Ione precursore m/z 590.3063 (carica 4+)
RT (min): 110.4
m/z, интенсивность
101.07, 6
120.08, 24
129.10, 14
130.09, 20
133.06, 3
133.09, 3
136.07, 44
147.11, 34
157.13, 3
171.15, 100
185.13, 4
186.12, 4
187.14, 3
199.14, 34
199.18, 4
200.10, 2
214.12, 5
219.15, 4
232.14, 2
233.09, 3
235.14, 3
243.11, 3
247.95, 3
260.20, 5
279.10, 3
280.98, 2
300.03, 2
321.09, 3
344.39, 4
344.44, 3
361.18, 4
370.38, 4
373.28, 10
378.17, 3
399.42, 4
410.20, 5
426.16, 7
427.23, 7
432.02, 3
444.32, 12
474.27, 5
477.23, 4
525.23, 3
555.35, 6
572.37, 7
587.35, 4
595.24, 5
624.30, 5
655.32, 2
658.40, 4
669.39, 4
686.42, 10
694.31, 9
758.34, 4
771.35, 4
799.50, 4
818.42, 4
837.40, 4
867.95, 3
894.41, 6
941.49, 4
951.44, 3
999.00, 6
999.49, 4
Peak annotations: 147.11 [y1 +K] | 260.20 [y2 +I] | 373.28 [y3 +L] | 187.14 [y3 2+] | 444.32 [y4 +A] | 572.37 [y5 +Q] | 686.42 [y6 +N] | 799.50 [y7 +L] | 655.32 [y12 2+] | 818.42 [y15 2+ +NVI] | 867.95 [y16 2+ +V] | 941.49 [y17 2+ +F] | 999.00 [y18 2+ +D] | 199.14 [b2 +VV] | 477.23 [b4 +YD] | 624.30 [b5 +F] | 837.40 [b7 +VN] | 129.10 [y1-H2O] | 130.09 [y1-NH3] | 555.35 [y5-NH3] | 669.39 [y6-NH3] | 171.15 [a2] | 157.13 [internal AL-CO] | 185.13 [internal AL] | 186.12 [internal VN-CO] | 200.10 [internal QA] | 214.12 [internal VN] | 243.11 [internal NQ] | 279.10 [internal YD] | 361.18 [internal FVN] | 378.17 [internal VYD] | 426.16 [internal YDF] | 427.23 [internal LNQA] | 525.23 [internal VYDF] | 101.07 [immonium Q] | 120.08 [immonium F] | 136.07 [immonium Y]
Call: VVYDFVNVIQGDATLNQALIK + a calcium ion in place of two protons (+37.947 Da) (site open)
Estimated confidence: good, 90%
From protein: Septum site-determining protein MinD (minD, P0AEZ5)
Location: 56-76

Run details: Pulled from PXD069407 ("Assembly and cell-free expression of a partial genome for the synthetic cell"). The sample: material: cell-free expression reaction (PURE system); time: 16 h at 37 °C; extract: tryptic digest. The digest was prepared with trypsin. Recorded on Q Exactive.